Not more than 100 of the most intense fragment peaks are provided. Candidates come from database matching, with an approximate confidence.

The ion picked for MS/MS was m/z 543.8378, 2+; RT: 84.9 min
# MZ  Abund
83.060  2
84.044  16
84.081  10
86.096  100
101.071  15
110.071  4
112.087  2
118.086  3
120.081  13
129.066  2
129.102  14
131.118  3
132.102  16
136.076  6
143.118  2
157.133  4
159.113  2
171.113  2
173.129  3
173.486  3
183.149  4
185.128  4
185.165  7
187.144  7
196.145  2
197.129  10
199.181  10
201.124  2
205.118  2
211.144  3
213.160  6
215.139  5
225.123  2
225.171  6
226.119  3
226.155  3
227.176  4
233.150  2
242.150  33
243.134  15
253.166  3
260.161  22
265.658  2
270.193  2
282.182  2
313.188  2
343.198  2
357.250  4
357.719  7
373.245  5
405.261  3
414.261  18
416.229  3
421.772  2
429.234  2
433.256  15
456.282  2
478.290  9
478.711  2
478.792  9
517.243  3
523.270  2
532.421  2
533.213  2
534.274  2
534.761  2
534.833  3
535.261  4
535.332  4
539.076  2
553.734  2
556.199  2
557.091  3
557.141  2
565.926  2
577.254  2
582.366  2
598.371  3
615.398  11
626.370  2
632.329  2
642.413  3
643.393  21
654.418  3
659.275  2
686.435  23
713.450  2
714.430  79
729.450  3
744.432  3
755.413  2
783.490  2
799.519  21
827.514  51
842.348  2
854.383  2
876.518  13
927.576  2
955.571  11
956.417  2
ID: RLYPLAIQI (high)
PTMs: none
Chemical formula: C52H87N13O12
Monoisotopic mass: 1085.6597 Da
Intensity explained: 71%
Bond coverage: 7 of 8
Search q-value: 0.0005
From protein: Vacuolar protein sorting-associated protein 16 homolog (VPS16, Q9H269)
Taxon: Homo sapiens
Neutral mass: 1085.661 Da
Order not fixed by the main ion series: R1-L2
Fragment matches: 84.044 imm. Q-NH3, 86.096 imm. L/I, 101.071 imm. Q, 112.087 imm. R-NH3, 132.102 y1, 136.076 imm. Y, 157.133 internal LA-CO, 183.149 internal PL-CO, 185.128 internal LA, 211.144 internal PL, 242.150 y2-H2O, 243.134 y2-NH3, 253.166 b2-NH3, 260.161 y2, 265.658 b4++, 270.193 b2, 282.182 internal PLA, 313.188 internal AIQ, 357.719 b6++, 373.245 y3, 405.261 a3, 414.261 b7++, 416.229 b3-NH3, 433.256 b3, 478.290 b8++, 478.792 b8++ isotope, 534.833 precursor-H2O++, 615.398 a5, 626.370 b5-NH3, 643.393 b5, 654.418 y6, 686.435 a6, 714.430 b6, 799.519 a7, 827.514 b7, 927.576 a8, 955.571 b8

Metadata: The sample comes from Homo sapiens. Sample conditions: run type: fraction series; strain: SK-N-MC expressing HLA-A*02:01; material: cells; health: Ewing sarcoma; treatment: interferon gamma; dose: 100 IU/mL; time: 24 h; extract: HLA class I peptides (bb7.2 immunoprecipitation); fraction: 3. Was there a digestion step? No, the peptides were measured without protease treatment. Spectra were acquired by HCD fragmentation; the instrument was Orbitrap Fusion.